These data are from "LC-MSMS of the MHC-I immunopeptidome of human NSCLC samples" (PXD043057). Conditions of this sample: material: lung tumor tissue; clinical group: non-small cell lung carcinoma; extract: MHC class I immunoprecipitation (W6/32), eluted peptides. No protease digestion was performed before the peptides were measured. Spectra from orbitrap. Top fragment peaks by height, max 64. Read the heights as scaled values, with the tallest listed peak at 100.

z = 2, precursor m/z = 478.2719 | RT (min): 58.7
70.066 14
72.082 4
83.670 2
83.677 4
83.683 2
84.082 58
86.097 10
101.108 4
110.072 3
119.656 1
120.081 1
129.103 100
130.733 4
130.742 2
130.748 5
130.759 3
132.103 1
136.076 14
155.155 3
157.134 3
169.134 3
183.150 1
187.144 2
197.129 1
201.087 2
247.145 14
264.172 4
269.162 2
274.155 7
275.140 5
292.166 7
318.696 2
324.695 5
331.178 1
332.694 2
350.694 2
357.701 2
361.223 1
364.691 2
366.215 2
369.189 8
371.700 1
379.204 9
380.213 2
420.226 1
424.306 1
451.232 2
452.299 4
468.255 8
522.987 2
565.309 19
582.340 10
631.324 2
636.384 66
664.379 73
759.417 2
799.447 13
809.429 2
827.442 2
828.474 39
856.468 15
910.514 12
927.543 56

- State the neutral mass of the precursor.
  (m/z − 1.00728) × 2 = 954.529 Da.

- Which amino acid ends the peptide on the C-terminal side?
  Leucine or isoleucine, i.e. L/I.

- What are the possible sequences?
  KYAINPHL
Conf.: 0.85
Also possible: KYFRTQI, probability 0.10
More than one sequence is compatible with the scan.

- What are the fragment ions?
  70.066 imm P | 84.082 imm K-17 | 86.097 imm L/I | 101.108 a1 | 110.072 imm H | 132.103 y1 | 136.076 imm Y | 264.172 a2 | 269.162 y2 | 274.155 b2-18 | 275.140 b2-17 | 292.166 b2 | 332.694 y6^2+ | 366.215 y3 | 664.379 y6 | 827.442 y7

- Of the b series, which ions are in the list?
  b2.